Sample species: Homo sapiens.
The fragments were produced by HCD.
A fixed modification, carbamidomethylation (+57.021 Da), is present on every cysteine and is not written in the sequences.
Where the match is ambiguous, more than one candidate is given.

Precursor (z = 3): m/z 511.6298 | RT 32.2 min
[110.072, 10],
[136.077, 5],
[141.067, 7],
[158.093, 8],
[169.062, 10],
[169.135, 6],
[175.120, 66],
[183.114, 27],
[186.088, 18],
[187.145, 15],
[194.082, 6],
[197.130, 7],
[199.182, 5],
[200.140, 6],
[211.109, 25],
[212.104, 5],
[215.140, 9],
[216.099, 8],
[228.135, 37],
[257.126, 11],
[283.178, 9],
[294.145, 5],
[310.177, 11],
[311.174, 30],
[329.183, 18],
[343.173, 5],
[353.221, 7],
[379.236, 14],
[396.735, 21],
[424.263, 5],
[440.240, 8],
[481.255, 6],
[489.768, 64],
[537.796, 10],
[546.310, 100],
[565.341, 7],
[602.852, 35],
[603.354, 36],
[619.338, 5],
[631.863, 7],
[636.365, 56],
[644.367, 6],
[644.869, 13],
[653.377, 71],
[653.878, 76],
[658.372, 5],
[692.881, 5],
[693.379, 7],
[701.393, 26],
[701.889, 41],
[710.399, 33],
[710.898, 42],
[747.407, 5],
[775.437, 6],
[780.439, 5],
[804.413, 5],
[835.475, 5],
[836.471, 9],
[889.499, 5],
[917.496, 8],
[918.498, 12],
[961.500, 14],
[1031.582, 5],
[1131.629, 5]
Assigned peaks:
y(1) +R	175.12
y(3) +QH	440.24
y(5) +PV	636.37
y(6)^2 +R	396.74
y(8)^2 +GE	489.77
y(9)^2 +L	546.31
y(10)^2 +L	602.85
y(11)^2 +T	653.38
y(12)^2 +N	710.40
b(2) +LN	228.14
b(3) +T	329.18
y(1)-NH3	158.09
y(5)-NH3	619.34
y(6)-NH3	775.44
y(8)-NH3	961.50
y(8)-NH3^2	481.26
y(9)-NH3^2	537.80
y(11)-H2O^2	644.37
y(11)-NH3^2	644.87
y(12)-H2O^2	701.39
y(12)-NH3^2	701.89
b(2)-NH3	211.11
b(3)-H2O	311.17
a(2)	200.14
PV-CO internal	169.14
TL-CO internal	187.15
PV internal	197.13
TL internal	215.14
NT internal	216.10
GER internal	343.17
Imm-H	110.07
y(10)^2 M+1	603.35
y(11)^2 M+1	653.88
y(12)^2 M+1	710.90
Leading candidate: LNTLLGERPVQHR
Assignment confidence: 0.99
PTMs: none
Elemental formula: C66H113N23O19
Monoisotopic mass: 1531.8583 Da
Protein match: Macrophage-capping protein (CAPG, P40121)
Protein positions: 84-96
Organism: Homo sapiens
Measured neutral mass: 1531.868 Da
Order not shown by the fragments: G6-E7, P9-V10, Q11-H12